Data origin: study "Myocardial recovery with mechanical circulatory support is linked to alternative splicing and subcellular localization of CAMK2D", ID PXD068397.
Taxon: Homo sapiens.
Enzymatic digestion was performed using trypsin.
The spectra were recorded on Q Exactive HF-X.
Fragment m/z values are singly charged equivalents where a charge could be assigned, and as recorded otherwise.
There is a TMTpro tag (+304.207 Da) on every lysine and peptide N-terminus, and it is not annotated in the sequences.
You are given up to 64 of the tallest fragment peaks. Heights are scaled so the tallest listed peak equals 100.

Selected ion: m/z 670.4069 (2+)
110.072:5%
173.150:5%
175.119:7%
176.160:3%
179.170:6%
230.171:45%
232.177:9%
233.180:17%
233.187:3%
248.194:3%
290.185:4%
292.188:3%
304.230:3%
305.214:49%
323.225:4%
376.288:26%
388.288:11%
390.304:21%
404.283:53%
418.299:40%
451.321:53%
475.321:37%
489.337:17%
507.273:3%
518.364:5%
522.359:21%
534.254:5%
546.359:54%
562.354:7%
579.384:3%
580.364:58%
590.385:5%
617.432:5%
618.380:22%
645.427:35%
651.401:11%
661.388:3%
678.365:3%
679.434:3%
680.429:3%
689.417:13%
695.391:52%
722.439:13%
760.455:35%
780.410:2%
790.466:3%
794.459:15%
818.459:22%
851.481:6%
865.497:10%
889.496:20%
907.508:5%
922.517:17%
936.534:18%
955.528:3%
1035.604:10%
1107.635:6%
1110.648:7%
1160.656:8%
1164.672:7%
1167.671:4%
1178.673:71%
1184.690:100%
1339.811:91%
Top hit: IAEAEAK
How sure: 0.99
Modifications: only the fixed ones | Calculated mass: 1338.8004 Da | Share of listed intensity explained: 35% | Backbone bonds with an ion: 6 of 6 | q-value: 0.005 | Protein match: Ubiquitin-associated protein 1 (UBAP1, Q9NZ09) | Observed mass: 1338.799 Da | Order taken from the database: none
Matched peaks:
* 1339.81 = prec
* 451.32 = y1
* 305.21 = cleaved tag
* 418.30 = b1
* 618.38 = b3
* 818.46 = b5
* 390.30 = a1
* 522.36 = y2
* 889.50 = b6
* 489.34 = b2
* 922.52 = y6
* 722.44 = y4
* 689.42 = b4
* 651.40 = y3
* 851.48 = y5
* 590.39 = a3
* 790.47 = a5